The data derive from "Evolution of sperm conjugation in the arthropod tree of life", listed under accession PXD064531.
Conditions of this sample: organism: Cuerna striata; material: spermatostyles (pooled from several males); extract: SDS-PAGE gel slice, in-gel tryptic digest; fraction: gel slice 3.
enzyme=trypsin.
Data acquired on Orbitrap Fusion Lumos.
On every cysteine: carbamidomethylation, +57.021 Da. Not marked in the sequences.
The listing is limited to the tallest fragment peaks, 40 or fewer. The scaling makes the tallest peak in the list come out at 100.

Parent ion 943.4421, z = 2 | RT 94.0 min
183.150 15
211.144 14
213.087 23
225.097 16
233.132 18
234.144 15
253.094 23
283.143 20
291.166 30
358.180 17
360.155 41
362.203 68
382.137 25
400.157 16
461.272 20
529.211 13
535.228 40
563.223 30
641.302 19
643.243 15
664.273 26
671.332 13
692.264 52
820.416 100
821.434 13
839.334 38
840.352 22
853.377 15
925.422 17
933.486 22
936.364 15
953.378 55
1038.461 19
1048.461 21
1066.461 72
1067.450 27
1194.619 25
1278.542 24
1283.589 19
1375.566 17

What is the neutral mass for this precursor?
In daltons, 1884.870, from (m/z − 1.00728) × 2.

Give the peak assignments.
234.144 [y(2) +SK], 291.166 [y(3) +G], 362.203 [y(4) +A], 461.272 [y(5) +V], 820.416 [y(8) +PDF], 1194.619 [y(11) +FNL], 563.223 [b(4)], 692.264 [b(5) +E], 839.334 [b(6) +F], 953.378 [b(7) +N], 1066.461 [b(8) +L], 1278.542 [b(10) +PD], 1048.461 [b(8)-H2O], 283.143 [a(2)], 535.228 [a(4)], 664.273 [a(5)], 1038.461 [a(8)], 183.150 [internal LP-CO], 211.144 [internal LP], 213.087 [internal PD], 225.097 [internal DH-CO], 253.094 [internal DH], 360.155 [internal PDF], 382.137 [internal DHE], 400.157 [internal FDH]

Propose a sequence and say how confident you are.
  YFDHEFNLPDFVAGSK (99%)

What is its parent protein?
Juvenile hormone esterase binding protein (g.13684, A0A1B6GAU0, Cuerna arida), residues 128 to 143.

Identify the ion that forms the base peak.
m/z 820.416 is assigned as y(8), that is, the last 8 residues (PDFVAGSK), charge 1+.

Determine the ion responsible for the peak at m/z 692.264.
mz=692.264; ion=b(5); description=the first 5 residues (YFDHE), charge 1+